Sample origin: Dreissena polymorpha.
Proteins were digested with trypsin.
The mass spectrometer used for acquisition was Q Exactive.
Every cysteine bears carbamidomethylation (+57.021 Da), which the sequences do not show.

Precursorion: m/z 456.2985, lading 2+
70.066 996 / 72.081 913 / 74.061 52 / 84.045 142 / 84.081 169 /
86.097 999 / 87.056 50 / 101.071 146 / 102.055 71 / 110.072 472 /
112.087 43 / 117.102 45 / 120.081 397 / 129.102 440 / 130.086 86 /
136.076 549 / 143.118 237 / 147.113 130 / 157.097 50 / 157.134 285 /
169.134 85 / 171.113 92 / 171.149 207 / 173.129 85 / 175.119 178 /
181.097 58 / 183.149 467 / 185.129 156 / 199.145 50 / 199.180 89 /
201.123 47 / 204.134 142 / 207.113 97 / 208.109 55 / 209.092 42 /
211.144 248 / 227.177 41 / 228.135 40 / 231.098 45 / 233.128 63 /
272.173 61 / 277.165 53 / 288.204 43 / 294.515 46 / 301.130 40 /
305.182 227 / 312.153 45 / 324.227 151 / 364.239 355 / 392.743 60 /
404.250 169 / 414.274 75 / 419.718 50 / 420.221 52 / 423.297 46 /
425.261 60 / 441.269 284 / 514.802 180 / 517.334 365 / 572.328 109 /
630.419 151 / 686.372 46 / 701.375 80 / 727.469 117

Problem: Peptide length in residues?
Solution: Length: 9 residues.

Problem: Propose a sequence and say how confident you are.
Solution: IAPIIVTGK
Posterior probability: 0.99

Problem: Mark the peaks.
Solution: 70.066 -> imm. P, 72.081 -> imm. V, 74.061 -> imm. T, 84.081 -> imm. K-NH3, 86.097 -> imm. L/I, 129.102 -> y1-H2O, 130.086 -> y1-NH3, 147.113 -> y1, 157.134 -> a2, 173.129 -> int(VT-CO), 183.149 -> int(PI-CO), 185.129 -> b2, 199.180 -> int(II-CO), 201.123 -> int(VT), 204.134 -> y2, 211.144 -> int(PI), 227.177 -> int(II), 305.182 -> y3, 324.227 -> int(PII), 364.239 -> y7²⁺, 404.250 -> y4, 423.297 -> int(PIIV), 517.334 -> y5, 630.419 -> y6, 727.469 -> y7

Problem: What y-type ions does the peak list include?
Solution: y1, y2, y3, y4, y5, y6 and y7.